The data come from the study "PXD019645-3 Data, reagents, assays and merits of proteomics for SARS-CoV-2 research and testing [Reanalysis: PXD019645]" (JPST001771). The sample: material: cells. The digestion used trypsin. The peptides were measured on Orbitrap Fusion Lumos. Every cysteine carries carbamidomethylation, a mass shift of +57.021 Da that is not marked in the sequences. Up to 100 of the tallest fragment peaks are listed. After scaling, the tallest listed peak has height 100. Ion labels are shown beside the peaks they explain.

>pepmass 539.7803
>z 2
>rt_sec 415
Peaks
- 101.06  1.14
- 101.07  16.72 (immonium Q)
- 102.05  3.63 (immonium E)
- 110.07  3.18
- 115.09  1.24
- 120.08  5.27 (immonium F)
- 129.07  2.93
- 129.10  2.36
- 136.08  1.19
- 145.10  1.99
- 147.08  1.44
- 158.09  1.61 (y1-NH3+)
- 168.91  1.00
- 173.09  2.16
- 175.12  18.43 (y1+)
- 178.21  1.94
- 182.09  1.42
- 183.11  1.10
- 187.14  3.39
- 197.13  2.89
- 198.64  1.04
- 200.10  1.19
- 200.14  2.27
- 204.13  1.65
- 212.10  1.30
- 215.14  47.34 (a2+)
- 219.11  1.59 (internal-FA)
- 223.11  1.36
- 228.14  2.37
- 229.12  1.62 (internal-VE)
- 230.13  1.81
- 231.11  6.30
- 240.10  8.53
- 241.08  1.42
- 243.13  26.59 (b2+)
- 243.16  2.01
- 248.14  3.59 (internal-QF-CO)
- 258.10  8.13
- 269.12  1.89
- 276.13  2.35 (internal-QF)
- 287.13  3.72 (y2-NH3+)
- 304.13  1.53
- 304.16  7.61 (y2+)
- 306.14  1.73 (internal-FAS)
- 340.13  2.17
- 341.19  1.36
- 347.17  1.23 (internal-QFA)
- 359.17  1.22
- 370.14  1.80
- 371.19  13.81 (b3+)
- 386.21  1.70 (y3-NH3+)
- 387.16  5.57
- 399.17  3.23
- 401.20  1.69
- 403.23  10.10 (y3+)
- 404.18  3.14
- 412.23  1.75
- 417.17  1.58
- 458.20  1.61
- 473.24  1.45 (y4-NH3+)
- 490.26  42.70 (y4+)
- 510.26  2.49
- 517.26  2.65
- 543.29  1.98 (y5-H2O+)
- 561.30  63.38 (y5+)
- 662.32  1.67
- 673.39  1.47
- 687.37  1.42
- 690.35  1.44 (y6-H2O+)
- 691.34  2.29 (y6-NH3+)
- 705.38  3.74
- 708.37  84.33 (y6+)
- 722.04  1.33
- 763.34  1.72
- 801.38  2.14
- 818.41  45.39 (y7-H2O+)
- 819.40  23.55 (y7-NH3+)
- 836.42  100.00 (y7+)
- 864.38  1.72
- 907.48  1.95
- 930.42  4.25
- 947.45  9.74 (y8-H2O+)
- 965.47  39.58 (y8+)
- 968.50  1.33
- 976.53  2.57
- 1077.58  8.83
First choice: IEQFASVER (confident, 99%)
Elemental formula: C47H75N13O16; Error: +0.5 ppm; Backbone bonds with an ion: 8 of 8; Observed mass: 1077.546 Da